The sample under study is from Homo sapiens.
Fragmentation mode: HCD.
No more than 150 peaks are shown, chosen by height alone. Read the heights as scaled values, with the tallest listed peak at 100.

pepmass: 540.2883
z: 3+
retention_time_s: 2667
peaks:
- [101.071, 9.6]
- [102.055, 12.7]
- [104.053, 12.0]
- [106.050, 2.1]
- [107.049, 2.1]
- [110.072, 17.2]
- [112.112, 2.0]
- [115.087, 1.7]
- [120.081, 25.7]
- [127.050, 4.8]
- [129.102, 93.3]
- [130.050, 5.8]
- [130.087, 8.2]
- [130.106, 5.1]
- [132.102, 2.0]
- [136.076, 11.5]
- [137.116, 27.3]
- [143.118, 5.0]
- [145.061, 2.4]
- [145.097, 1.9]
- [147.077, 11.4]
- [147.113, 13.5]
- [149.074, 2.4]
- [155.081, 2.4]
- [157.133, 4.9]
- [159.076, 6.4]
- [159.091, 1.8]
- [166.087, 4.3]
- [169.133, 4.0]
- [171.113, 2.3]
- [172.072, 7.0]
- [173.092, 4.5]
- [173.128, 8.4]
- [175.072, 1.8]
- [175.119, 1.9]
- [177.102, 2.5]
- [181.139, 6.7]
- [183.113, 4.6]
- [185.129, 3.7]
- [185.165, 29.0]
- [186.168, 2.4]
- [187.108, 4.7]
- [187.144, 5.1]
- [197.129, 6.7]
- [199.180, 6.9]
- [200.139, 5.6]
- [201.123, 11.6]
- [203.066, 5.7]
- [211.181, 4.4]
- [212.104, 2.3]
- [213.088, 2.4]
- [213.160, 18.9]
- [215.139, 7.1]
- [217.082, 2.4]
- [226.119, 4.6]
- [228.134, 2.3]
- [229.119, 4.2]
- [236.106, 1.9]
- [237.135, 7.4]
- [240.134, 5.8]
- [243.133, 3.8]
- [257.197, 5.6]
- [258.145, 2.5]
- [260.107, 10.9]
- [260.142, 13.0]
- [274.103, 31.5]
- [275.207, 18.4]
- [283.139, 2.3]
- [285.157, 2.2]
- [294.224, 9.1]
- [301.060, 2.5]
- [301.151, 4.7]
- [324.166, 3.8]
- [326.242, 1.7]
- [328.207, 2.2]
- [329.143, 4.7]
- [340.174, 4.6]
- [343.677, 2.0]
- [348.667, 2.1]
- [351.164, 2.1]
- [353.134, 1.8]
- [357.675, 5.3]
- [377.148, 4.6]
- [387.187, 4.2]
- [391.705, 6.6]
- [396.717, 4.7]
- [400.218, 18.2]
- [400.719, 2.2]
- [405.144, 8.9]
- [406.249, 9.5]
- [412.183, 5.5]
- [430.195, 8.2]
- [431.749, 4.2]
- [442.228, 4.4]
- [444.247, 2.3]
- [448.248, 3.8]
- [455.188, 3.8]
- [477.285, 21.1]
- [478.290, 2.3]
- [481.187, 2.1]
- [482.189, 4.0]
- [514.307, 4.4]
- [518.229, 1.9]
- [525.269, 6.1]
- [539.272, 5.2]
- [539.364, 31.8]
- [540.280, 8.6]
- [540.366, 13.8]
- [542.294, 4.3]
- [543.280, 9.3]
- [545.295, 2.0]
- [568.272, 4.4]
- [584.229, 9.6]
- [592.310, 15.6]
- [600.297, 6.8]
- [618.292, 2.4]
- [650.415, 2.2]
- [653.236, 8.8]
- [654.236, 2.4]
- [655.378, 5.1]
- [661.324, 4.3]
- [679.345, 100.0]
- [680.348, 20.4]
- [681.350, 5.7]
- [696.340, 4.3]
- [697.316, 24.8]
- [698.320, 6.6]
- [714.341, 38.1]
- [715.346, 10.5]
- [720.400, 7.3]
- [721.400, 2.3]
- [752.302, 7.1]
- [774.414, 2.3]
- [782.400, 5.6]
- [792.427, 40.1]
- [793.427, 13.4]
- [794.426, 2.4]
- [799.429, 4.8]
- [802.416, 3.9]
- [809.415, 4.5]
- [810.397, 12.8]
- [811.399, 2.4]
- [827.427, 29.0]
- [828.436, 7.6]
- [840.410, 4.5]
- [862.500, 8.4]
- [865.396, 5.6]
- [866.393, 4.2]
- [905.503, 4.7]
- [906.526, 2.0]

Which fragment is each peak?
* 679.345 = y6
* 129.102 = y1-H2O
* 792.427 = y7
* 714.341 = b7
* 274.103 = int. SDA
* 827.427 = b8
* 697.316 = b7-NH3
* 477.285 = y4
* 680.348 = y6 isotope
* 275.207 = y2
* 592.310 = y5
* 147.113 = y1
* 793.427 = y7 isotope
* 810.397 = b8-NH3
* 102.055 = immonium E
* 104.053 = immonium M
* 715.346 = b7 isotope
* 406.249 = y3
* 543.280 = b5
* 405.144 = int. SDAM
* 130.087 = y1-NH3
* 430.195 = b4
* 828.436 = b8 isotope
* 600.297 = b6
* 698.320 = b7-NH3 isotope
* 525.269 = b5-H2O
* 681.350 = y6 2nd isotope
* 257.197 = y2-H2O
* 412.183 = b4-H2O
* 357.675 = b7++
* 130.106 = y1-H2O isotope
* 799.429 = a8
* 396.717 = y7++
* 905.503 = y8
* 301.151 = b3
* 340.174 = y6++
* 809.415 = b8-H2O
* 696.340 = b7-H2O
* 661.324 = y6-H2O
* 387.187 = int. ISDA
* 145.061 = a2
* 811.399 = b8-NH3 isotope
* 794.426 = y7 2nd isotope
* 444.247 = y8-H2O++
* 283.139 = b3-H2O
* 774.414 = y7-H2O
* 478.290 = y4 isotope
* 285.157 = int. IGN
* 348.667 = b7-H2O++

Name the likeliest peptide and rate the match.
GDKEIGNIISDAMKK
Estimated confidence: 99%
Next best: none

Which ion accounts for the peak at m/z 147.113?
What appears at m/z 147.113 is y1, namely the last residue (K), charge 1+.

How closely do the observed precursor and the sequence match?
The calculated value is m/z 540.2871, and the resulting error is +2.1 ppm.

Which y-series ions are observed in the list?
y1, y2, y3, y4, y5, y6, y7 and y8.